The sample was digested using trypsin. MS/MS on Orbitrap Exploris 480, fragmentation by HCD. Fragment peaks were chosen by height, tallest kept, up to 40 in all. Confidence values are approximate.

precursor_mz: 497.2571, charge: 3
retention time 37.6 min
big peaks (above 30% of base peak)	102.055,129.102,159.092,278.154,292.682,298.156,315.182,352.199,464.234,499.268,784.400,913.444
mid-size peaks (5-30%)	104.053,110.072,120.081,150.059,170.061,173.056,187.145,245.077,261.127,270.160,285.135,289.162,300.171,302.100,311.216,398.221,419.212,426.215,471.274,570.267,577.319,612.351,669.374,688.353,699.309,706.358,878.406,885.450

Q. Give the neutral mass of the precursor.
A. Neutral mass = 3 × (m/z − 1.00728) = 1488.749 Da.

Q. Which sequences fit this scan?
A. TIHFIGDEIWKM (high, 99%)

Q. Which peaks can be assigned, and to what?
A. {"y3": 464.234, "b3": 352.199, "y2": 278.154, "b4": 499.268, "b8": 913.444, "imm. W": 159.092, "internal WK": 315.182, "b7": 784.400, "imm. E": 102.055, "b5": 612.351, "y4": 577.319, "a2": 187.145, "imm. H": 110.072, "imm. F": 120.081, "internal HF": 285.135, "b6": 669.374, "a4": 471.274, "y1": 150.059, "internal IHF": 398.221, "y5": 706.358, "internal IW": 300.171, "y4++": 289.162, "y5-H2O": 688.353, "internal DE": 245.077, "y7": 878.406, "internal GD": 173.056, "a8": 885.450, "internal GDE": 302.100, "imm. M": 104.053, "y2-NH3": 261.127}